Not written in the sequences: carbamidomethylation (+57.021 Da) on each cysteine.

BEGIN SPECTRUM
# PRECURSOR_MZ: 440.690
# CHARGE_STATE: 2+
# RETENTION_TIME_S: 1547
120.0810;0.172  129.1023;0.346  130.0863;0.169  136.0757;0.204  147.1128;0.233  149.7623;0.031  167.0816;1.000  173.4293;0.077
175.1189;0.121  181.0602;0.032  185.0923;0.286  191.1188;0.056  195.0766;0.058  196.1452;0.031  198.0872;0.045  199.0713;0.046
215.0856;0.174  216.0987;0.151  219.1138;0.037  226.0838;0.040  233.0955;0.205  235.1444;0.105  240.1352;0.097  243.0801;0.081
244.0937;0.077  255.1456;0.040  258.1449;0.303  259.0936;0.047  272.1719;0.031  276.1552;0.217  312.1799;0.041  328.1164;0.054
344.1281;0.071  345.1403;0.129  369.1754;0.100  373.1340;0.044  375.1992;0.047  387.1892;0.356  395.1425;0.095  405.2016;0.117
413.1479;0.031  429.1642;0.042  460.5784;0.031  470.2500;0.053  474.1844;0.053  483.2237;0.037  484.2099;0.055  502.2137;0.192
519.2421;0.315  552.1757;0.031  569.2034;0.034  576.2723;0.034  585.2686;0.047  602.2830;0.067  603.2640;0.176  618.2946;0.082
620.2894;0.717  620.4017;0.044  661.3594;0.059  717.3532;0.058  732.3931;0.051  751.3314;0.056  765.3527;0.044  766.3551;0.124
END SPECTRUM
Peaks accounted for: 129.1023 = y1-H2O, 130.0863 = y1-NH3, 147.1128 = y1, 198.0872 = internal TN-H2O, 216.0987 = internal TN, 226.0838 = internal NE-H2O, 233.0955 = a2, 243.0801 = b2-H2O, 244.0937 = internal NE, 258.1449 = y2-H2O, 259.0936 = internal EE, 276.1552 = y2, 344.1281 = b3-H2O, 345.1403 = internal TNE, 373.1340 = internal NEE, 387.1892 = y3-H2O, 405.2016 = y3, 474.1844 = internal TNEE, 502.2137 = y4-NH3, 519.2421 = y4, 602.2830 = y5-H2O, 603.2640 = y5-NH3, 620.2894 = y5, 751.3314 = y6
Candidate: EMTNEEK
Confidence in the match: 0.99
Alternatives: -
Elemental formula: C34H57N9O16S; Calculated mass: 879.3644 Da; Intensity explained: 53%; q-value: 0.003; Protein match: DNA topoisomerase 1 (TOP1, P11387)

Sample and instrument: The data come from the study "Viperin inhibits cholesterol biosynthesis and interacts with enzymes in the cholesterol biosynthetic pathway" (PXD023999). organism=Homo sapiens. The study asks how the antiviral protein viperin affects cholesterol biosynthesis and which proteins it binds. FLAG-tagged viperin or empty vector was expressed in HEK293T cells, and anti-FLAG immunoprecipitates were analysed by label-free proteomics in triplicate to define the viperin interactome. Conditions of this sample: strain: HEK293T; material: cells; genotype: 3x-FLAG empty vector; treatment: anti-FLAG pull-down; extract: anti-FLAG immunoprecipitation. Digested with trypsin. Fragmentation: HCD; instrument: Orbitrap Fusion.